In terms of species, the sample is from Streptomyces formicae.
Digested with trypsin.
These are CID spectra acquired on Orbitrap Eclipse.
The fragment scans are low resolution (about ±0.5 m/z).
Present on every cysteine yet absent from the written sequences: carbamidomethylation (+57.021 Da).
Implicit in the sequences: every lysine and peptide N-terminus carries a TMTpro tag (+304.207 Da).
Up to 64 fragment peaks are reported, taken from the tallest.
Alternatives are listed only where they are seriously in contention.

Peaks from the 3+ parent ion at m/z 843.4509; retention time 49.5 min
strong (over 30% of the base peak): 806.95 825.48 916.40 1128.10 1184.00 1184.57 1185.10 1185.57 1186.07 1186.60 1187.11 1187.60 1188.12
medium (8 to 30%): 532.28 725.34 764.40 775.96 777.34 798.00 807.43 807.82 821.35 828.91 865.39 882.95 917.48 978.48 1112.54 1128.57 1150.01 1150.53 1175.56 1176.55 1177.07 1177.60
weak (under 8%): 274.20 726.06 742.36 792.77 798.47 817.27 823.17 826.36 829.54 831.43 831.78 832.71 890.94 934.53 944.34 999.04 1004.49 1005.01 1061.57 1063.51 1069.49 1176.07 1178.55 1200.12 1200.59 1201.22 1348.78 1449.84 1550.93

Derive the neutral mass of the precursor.
(m/z − 1.00728) × 3 = 2527.331 Da.

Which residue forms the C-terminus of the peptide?
Residue: arginine (R).

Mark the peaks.
y2+ 274.20
y4+ 532.28
y8+ 916.40
y9+ 1348.78
y10+ 1449.84
y10++ 725.34
y11+ 1550.93
y11++ 775.96
y12++ 832.71
y13++ 882.95
y15++ 1004.49
b4+ 764.40
b5+ 865.39
b6+ 978.48
b9++ 806.95
b11++ 890.94
b12++ 934.53
b13++ 999.04
b14++ 1063.51
b15++ 1128.10
b16++ 1177.60
b7-H2O+ 1061.57
b9-H2O++ 798.00
y8+ 13C 917.48

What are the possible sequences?
SENETLTTKPASEEEVR
Certainty: almost certain, 99%

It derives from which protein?
PaaD-like protein (DUF59) involved in Fe-S cluster assembly (KY5_1840c, A0A291Q5P8), residues 2 to 18.